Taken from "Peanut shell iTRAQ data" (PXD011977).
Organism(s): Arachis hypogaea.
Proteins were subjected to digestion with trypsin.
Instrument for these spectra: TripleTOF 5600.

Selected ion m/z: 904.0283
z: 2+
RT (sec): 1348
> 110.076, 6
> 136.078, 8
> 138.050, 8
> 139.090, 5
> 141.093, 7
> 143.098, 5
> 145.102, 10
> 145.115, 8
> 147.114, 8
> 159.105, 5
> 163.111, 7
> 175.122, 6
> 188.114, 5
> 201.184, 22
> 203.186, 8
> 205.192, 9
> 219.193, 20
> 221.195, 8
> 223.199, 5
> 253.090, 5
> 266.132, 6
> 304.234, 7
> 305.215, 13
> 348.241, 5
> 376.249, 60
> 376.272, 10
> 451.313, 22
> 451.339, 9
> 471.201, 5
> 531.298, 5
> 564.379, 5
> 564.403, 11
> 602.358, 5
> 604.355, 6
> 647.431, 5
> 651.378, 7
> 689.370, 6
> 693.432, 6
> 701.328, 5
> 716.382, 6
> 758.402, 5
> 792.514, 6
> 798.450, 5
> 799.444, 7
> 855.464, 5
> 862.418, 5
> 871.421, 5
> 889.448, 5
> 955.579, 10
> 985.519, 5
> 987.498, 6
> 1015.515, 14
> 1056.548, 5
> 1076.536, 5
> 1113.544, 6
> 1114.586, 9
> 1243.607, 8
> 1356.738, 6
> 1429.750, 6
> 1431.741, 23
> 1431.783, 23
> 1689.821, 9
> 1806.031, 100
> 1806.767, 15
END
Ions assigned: immonium Y = 136.078; b_1 = 376.249; y_1 = 451.313; y_2 = 564.403; b_4 = 689.370; y_3 = 693.432; y_9^2+ = 716.382; y_4 = 792.514; y_5 = 955.579; b_6 = 1015.515; b_7 = 1114.586; b_8 = 1243.607; y_9 = 1431.783
Sequence: [iTRAQ8plex]-APESYYVELK[iTRAQ8plex], 0.99
Mods: an iTRAQ 8-plex tag on the N-terminus and an iTRAQ 8-plex tag on K10
Precursor mass error: +21.9 ppm
Matched intensity: 29%
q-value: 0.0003
Neutral mass: 1806.042 Da